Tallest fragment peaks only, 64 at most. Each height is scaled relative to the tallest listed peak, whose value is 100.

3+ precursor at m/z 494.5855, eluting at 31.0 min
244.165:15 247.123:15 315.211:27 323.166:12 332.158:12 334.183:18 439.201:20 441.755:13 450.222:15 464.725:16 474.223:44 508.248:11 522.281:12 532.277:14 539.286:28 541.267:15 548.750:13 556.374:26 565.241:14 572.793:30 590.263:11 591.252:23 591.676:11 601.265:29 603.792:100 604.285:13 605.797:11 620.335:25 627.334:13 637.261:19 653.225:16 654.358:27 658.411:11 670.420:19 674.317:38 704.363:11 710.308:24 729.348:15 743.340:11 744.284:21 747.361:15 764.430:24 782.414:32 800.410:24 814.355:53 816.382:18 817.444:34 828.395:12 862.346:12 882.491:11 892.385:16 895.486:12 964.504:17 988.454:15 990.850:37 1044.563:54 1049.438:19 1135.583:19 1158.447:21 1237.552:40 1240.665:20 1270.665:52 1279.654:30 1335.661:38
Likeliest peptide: FKM[Dioxidation]PEM[Oxidation]NIKAPK
ID confidence: strong
Formula: C65H108N16O19S2 | Intensity explained: 18% | Backbone bonds with an ion: 7 of 11 | Species: Homo sapiens | Residues the ladder does not order: F1-K2, P4-E5, I8-A10
Peak identities: 244.165 (y_2), 439.201 (b_3), 522.281 (y_9++), 556.374 (y_5), 603.792 (y_10++), 670.420 (y_6), 817.444 (y_7), 1335.661 (b_11)

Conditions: Sample: Homo sapiens. Experimental condition: material: esophageal biopsy. Digested with trypsin. Acquired on timsTOF Pro 2.